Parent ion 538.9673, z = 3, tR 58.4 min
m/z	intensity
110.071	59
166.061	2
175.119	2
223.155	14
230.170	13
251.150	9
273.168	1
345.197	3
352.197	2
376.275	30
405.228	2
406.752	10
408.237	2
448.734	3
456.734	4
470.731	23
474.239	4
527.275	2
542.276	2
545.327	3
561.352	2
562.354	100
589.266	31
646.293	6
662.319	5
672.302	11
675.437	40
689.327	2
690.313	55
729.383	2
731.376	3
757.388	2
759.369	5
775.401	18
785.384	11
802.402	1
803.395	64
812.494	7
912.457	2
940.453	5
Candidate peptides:
#1 (+229.16)-DEDTIHIWK(+229.16): 99%
Modifications: a TMT 6/10/11-plex tag on the N-terminus and a TMT 6/10/11-plex tag on K9
Chemical formula: C68[13C]8H117N15[15N]2O21
Calculated mass: 1613.8819 Da
Intensity explained: 93%
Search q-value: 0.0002
Observed mass: 1613.880 Da
Fragment annotation: 110.07 = imm(H); 223.16 = int. IH-CO; 230.17 = whole tag; 251.15 = int. IH; 273.17 = y2-NH3++; 345.20 = b1; 352.20 = int. TIH; 376.28 = y1; 406.75 = y4++; 470.73 = b6++; 474.24 = b2; 527.28 = b7++; 545.33 = y2-NH3; 562.35 = y2; 589.27 = b3; 662.32 = a4; 672.30 = b4-H2O; 675.44 = y3; 690.31 = b4; 775.40 = a5; 785.38 = b5-H2O; 803.40 = b5; 812.49 = y4; 912.46 = a6; 940.45 = b6

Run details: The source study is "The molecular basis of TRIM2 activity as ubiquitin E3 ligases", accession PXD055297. The study's record names Homo sapiens and Mus musculus. Sample details: method: TMT isobaric labelling, high pH reversed-phase fractionation, nanoLC-MS/MS DDA; fraction: fraction 10. Proteins were subjected to digestion with trypsin. Which fragmentation method? HCD.